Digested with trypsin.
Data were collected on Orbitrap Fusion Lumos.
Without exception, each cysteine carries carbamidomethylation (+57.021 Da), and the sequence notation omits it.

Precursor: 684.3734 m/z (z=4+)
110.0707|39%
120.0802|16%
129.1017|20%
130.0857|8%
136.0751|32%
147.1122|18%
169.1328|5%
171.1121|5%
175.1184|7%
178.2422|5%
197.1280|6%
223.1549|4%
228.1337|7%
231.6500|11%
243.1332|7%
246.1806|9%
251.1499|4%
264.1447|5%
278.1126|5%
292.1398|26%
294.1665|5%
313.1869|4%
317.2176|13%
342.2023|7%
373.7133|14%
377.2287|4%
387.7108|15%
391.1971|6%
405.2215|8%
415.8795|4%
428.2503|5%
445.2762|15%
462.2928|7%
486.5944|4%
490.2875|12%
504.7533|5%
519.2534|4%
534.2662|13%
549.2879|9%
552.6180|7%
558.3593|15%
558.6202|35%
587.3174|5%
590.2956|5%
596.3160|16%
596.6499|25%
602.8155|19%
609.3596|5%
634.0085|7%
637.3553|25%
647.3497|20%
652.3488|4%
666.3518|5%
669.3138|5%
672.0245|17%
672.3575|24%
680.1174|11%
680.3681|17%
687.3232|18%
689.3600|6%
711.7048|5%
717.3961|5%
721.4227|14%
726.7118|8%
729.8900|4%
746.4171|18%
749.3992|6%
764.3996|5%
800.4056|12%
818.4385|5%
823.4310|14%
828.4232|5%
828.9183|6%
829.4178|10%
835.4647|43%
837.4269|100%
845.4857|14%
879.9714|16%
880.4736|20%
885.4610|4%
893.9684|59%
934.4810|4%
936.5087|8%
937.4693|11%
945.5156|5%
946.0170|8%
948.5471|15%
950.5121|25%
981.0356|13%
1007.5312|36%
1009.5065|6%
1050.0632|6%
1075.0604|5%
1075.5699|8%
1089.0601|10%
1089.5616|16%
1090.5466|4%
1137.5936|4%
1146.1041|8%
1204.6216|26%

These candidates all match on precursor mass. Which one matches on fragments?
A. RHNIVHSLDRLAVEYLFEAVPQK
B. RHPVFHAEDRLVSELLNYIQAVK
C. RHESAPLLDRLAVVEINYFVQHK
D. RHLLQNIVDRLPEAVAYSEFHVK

RHPVFHAEDRLVSELLNYIQAVK, candidate B. For the b and y ions, the match counts are 4 for A, 25 for B, 3 for C and 6 for D.

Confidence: secure
Peak labels: 110.0707 -> Imm-H, 120.0802 -> Imm-F, 129.1017 -> y1-H2O, 130.0857 -> y1-NH3, 136.0751 -> Imm-Y, 147.1122 -> y1, 169.1328 -> int(PV-CO), 171.1121 -> int(AV), 197.1280 -> int(PV), 228.1337 -> int(LN), 243.1332 -> int(EL), 246.1806 -> y2, 278.1126 -> int(NY), 294.1665 -> b2, 313.1869 -> int(IQA), 317.2176 -> y3, 387.7108 -> b6^2, 391.1971 -> int(LNY), 415.8795 -> b10^3, 428.2503 -> y4-NH3, 445.2762 -> y4, 462.2928 -> a4, 486.5944 -> b12^3, 490.2875 -> b4, 519.2534 -> int(NYIQ), 558.3593 -> y5, 558.6202 -> b14^3, 596.3160 -> b15^3, 596.6499 -> b15^3 M+1, 609.3596 -> a5, 634.0085 -> b16^3, 637.3553 -> b5, 672.0245 -> b17^3, 672.3575 -> b17^3 M+1, 680.1174 -> precursor-NH3^4, 680.3681 -> precursor-NH3^4 M+1, 721.4227 -> y6, 764.3996 -> b13-NH3^2, 818.4385 -> y7-NH3, 828.4232 -> b7-NH3, 828.9183 -> b14-NH3^2, 829.4178 -> b14-NH3^2 M+1, 835.4647 -> y7, 837.4269 -> b14^2, 885.4610 -> b15-NH3^2, 893.9684 -> b15^2, 936.5087 -> y16-H2O^2, 945.5156 -> y16^2, 946.0170 -> y16^2 M+1, 948.5471 -> y8, 950.5121 -> b16^2, 981.0356 -> y17^2, 1007.5312 -> b17^2, 1089.0601 -> b18^2, 1089.5616 -> b18^2 M+1